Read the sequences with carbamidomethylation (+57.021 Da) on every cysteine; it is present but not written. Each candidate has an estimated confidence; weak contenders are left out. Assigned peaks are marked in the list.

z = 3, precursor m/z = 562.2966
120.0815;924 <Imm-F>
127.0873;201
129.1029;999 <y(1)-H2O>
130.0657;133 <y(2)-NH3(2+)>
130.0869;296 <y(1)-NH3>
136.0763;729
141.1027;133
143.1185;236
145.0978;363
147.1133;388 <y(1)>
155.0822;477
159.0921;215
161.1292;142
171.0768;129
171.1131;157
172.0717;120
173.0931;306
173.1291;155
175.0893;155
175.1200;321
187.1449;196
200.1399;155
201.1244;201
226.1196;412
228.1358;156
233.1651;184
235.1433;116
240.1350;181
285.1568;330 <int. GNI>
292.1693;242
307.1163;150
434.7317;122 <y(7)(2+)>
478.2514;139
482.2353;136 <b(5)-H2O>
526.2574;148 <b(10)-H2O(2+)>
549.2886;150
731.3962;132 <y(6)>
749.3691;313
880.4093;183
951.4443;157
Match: QSGNIFLGHDLVQEK (possible)

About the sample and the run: Species listed for the study: Candidatus Kuenenia stuttgartensis and Candidatus Brocadia sapporoensis. The digest was prepared with trypsin. The measurements used Q Exactive as the mass spectrometer and HCD for fragmentation.